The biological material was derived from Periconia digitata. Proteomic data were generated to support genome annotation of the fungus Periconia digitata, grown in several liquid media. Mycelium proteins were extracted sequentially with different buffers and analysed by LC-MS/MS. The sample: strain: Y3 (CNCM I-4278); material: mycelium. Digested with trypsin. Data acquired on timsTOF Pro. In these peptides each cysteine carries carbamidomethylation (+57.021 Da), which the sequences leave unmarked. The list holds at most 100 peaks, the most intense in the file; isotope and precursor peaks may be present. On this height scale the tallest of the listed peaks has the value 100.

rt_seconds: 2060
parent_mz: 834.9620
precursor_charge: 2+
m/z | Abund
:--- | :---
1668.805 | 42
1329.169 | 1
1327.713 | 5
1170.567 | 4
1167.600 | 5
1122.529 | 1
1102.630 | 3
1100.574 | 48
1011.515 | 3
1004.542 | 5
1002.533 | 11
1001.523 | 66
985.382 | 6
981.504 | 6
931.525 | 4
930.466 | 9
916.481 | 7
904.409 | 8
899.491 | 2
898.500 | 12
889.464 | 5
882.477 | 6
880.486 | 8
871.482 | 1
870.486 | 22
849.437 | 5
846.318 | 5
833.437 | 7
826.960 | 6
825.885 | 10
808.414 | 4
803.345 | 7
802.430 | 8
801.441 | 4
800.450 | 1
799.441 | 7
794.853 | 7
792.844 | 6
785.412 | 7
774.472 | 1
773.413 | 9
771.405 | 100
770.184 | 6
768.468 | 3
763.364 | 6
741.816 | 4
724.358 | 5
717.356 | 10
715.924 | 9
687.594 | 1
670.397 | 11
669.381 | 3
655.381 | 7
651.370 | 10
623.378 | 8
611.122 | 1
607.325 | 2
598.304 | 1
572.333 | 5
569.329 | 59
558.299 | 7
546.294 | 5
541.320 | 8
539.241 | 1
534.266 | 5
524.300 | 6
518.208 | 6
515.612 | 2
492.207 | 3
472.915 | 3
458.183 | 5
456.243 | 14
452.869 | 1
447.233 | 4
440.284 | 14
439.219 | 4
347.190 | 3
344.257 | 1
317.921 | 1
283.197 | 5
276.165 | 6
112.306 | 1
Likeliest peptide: EIVNIVMVPQVGNTR 0.90
PTMs: none
Elemental formula: C72H125N21O22S
Matched intensity: 54%
Backbone bonds with an ion: 9 of 14
Protein's organism: Periconia digitata
Annotated peaks: y2 (276.165) | y4 (447.233) | y5 (546.294) | y7 (771.405) | y8 (870.486) | y9 (1001.523) | y10 (1100.574) | y12 (1327.713) | b4 (456.243) | b5 (569.329) | b7 (799.441) | b8 (898.500) | b4-NH3 (439.219) | b6-NH3 (651.370) | b8-H2O (880.486) | internal IVNI (440.284) | b7 iso1 (800.450) | y8 iso1 (871.482) | y9 iso1 (1002.533)